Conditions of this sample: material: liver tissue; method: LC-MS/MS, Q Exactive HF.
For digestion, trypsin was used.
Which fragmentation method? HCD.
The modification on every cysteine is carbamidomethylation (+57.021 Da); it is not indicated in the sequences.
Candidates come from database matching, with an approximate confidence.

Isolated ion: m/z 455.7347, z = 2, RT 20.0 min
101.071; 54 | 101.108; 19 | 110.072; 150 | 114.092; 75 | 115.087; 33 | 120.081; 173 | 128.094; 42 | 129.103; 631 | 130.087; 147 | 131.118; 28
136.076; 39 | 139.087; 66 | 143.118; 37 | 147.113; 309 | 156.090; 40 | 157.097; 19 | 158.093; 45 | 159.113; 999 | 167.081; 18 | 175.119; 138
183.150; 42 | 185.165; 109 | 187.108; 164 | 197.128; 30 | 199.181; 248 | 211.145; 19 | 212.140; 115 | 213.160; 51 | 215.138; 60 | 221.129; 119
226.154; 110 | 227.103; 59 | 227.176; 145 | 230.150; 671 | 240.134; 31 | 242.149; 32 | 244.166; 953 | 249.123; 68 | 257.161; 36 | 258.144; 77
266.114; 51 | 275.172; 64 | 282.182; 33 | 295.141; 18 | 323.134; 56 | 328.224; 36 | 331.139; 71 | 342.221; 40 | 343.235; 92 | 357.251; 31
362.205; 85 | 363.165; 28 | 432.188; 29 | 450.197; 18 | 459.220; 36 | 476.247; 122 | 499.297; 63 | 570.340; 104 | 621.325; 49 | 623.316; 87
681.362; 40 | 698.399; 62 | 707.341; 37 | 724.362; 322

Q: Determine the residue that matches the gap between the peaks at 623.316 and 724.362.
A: Difference 101.046, in line with threonine (T) (residue mass 101.048).

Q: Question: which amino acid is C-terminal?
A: Lysine (K).

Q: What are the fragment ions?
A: [(147.113, "y1"), (275.172, "y2"), (362.205, "y3"), (476.247, "y4"), (623.316, "y5"), (724.362, "y6"), (187.108, "b2"), (129.103, "y1-H2O"), (130.087, "y1-NH3"), (257.161, "y2-H2O"), (258.144, "y2-NH3"), (459.220, "y4-NH3"), (707.341, "y6-NH3"), (159.113, "a2"), (363.165, "int TFN"), (450.197, "int TFNS"), (101.071, "immonium Q"), (101.108, "immonium K"), (120.081, "immonium F")]

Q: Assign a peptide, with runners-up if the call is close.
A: SVTFNSQK
Estimated probability: 99%
Close rivals: none close

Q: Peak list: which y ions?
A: y1, y2, y3, y4, y5 and y6.

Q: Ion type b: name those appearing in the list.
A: b2.

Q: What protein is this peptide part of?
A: Sialoadhesin (SIGLEC1, Q9BZZ2), residues 183 to 190.